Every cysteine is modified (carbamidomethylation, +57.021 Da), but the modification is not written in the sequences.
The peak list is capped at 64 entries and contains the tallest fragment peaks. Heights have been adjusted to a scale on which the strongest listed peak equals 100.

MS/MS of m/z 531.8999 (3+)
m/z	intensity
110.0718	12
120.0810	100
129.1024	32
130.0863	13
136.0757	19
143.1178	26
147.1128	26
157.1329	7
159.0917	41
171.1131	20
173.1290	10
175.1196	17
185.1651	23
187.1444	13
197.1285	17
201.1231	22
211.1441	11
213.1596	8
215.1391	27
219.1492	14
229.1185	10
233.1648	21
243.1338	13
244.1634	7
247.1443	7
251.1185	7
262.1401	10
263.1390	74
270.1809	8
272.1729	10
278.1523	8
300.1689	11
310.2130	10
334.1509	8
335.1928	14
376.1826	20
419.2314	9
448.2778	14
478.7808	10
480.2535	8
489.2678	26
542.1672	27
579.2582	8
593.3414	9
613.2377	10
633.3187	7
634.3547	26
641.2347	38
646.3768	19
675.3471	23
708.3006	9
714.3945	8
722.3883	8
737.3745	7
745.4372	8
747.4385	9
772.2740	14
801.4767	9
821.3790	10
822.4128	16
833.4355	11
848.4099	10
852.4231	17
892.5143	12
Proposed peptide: HCDEVMFWINDK (confidence 0.99)
Monoisotopic mass: 1592.6752 Da | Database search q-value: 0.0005 | From protein: Spectrin alpha chain (PSYICH_LOCUS6512, A0A9P0G8J2) | Location: 161-172 | Order taken from the database: H1-E4
Fragment assignments:
110.0718	12	immonium H
120.0810	100	immonium F
129.1024	32	y1-H2O
130.0863	13	y1-NH3
136.0757	19	?
143.1178	26	?
147.1128	26	y1
157.1329	7	?
159.0917	41	immonium W
171.1131	20	?
173.1290	10	?
175.1196	17	?
185.1651	23	?
187.1444	13	?
197.1285	17	?
201.1231	22	?
211.1441	11	?
213.1596	8	?
215.1391	27	?
219.1492	14	?
229.1185	10	?
233.1648	21	?
243.1338	13	?
244.1634	7	?
247.1443	7	?
251.1185	7	?
262.1401	10	y2
263.1390	74	?
270.1809	8	?
272.1729	10	?
278.1523	8	?
300.1689	11	?
310.2130	10	?
334.1509	8	?
335.1928	14	?
376.1826	20	y3
419.2314	9	?
448.2778	14	?
478.7808	10	?
480.2535	8	?
489.2678	26	y4
542.1672	27	b4
579.2582	8	?
593.3414	9	?
613.2377	10	a5
633.3187	7	?
634.3547	26	?
641.2347	38	b5
646.3768	19	?
675.3471	23	y5
708.3006	9	?
714.3945	8	?
722.3883	8	?
737.3745	7	?
745.4372	8	?
747.4385	9	?
772.2740	14	b6
801.4767	9	?
821.3790	10	?
822.4128	16	y6
833.4355	11	?
848.4099	10	?
852.4231	17	?
892.5143	12	?

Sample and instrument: The sample was taken from Psylliodes chrysocephalus. Proteins were subjected to digestion with trypsin. Fragment spectra were generated by HCD and measured on Q Exactive.